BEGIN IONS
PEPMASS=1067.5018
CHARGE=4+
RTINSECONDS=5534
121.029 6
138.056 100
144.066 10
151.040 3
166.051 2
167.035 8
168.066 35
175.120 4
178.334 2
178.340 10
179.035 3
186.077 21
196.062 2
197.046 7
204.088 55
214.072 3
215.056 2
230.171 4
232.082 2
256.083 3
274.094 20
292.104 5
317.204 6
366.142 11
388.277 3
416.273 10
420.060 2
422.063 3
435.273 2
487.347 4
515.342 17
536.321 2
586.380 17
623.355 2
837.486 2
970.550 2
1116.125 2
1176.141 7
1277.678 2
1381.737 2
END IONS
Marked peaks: y1 +R at 175.120, y3 +FL at 435.273, y4 +T at 536.321, y5 +S at 623.355, y7 +LT at 837.486, b1 +[TMT6plex]-S at 317.204, b2 +V at 416.273, b3 +V at 515.342, b4 +A at 586.380, b8 at 970.550, a2 at 388.277, a3 at 487.347, oxonium HexNAc fragment at 138.056, oxonium HexNAc fragment at 144.066, oxonium HexNAc-2H2O at 168.066, oxonium HexNAc-H2O at 186.077, oxonium HexNAc at 204.088, oxonium HexHexNAc at 366.142, Y1++ at 1176.141, Y2++ at 1277.678, intact tag at 230.171
Assignment: [TMT6plex]-SVVAPATDGGLNLTSTFLR, glycosylated (about 2118 Da of glycan, composition uncertain), taking the precursor as the M+1 isotope peak (high, 90%)
Measured neutral mass: 4265.978 Da

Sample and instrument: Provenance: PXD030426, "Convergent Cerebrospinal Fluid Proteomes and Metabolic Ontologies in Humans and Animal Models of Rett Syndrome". The study's record names Homo sapiens and Rattus norvegicus. The study compares proteomes of wild type and Mecp2 knockout rat cortex, hippocampus and cerebrospinal fluid at postnatal day 25, cerebrospinal fluid of Rett syndrome patients before and after recombinant IGF-1 treatment, and LUHMES neurons carrying Mecp2 knockout or disease-associated point mutations. Tissue and cell samples were TMT-labelled; cerebrospinal fluid was measured label-free. Only two TMT pooled runs are deposited here. The peptides result from digestion with trypsin. For these measurements the instrument was Orbitrap Fusion Lumos and fragmentation was done by HCD.